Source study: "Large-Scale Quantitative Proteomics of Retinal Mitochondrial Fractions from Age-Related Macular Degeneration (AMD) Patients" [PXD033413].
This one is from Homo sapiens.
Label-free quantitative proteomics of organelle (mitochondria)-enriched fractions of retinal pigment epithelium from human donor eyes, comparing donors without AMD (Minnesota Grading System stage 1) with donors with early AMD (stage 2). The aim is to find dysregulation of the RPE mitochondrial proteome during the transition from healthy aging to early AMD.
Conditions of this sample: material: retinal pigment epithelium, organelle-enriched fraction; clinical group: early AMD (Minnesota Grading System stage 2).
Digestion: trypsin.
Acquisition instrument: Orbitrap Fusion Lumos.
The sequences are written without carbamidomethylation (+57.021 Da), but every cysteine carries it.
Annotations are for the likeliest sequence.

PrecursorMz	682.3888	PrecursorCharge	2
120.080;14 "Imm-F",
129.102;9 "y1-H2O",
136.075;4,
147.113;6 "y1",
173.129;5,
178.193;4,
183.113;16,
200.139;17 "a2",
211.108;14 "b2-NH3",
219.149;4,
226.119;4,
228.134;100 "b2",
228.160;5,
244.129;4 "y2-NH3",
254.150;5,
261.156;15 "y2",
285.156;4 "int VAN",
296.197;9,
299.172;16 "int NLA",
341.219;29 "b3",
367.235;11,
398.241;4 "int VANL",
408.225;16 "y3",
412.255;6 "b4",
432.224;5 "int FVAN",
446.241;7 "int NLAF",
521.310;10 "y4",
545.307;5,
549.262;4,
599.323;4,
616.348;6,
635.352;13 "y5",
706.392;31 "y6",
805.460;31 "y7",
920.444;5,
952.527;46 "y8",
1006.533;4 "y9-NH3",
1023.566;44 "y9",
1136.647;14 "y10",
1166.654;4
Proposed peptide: LNLAFVANLFNK, probability 99%
Modified residues: none
Formula: C65H102N16O16
Theoretical neutral mass: 1362.7660 Da
Backbone bonds with an ion: 10 of 11
Species: Homo sapiens
Residues the ladder does not order: L1-N2